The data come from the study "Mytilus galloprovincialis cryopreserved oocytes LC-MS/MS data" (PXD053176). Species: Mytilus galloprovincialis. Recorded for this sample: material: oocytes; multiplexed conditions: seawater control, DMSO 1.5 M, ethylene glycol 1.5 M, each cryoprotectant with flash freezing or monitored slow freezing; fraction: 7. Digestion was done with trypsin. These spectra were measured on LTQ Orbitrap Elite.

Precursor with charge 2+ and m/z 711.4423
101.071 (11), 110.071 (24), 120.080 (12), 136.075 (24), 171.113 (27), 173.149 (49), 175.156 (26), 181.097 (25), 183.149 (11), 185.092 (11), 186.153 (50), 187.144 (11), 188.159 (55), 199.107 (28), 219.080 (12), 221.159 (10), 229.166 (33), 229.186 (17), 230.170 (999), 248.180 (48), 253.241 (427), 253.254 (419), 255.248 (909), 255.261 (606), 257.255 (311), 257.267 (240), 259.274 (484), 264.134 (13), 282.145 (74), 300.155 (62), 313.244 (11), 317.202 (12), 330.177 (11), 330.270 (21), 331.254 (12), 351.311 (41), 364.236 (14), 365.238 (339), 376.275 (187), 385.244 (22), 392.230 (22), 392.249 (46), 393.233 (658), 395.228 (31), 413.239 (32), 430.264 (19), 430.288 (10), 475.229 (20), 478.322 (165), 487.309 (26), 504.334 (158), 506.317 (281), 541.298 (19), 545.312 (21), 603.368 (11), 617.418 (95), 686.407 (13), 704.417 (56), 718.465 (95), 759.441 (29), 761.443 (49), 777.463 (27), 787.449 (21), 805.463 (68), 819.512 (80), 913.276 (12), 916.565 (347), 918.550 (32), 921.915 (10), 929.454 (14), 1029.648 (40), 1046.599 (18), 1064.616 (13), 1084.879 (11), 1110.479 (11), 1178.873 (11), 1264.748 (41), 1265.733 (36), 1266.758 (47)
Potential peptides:
1. (+229.16)-YLPTTLQK(+229.16) (very high, 99%)
Precursor mass error: +0.4 ppm; Explained intensity: 47%; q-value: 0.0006; Order taken from the database: none
Fragment annotation: y1+ 376.275; y2+ 504.334; y3+ 617.418; y4+ 718.465; y5+ 819.512; y6+ 916.565; y7+ 1029.648; b1+ 393.233; b2+ 506.317; b3+ 603.368; b4+ 704.417; b5+ 805.463; b6+ 918.550; b7+ 1046.599; y2-NH3+ 487.309; b4-H2O+ 686.407; b5-H2O+ 787.449; a1+ 365.238; a2+ 478.322; int PTT-H2O 282.145; int PTT 300.155; int LPTT 413.239; int PTTLQ 541.298; imm. Q 101.071; imm. Y 136.075; cleaved tag 230.170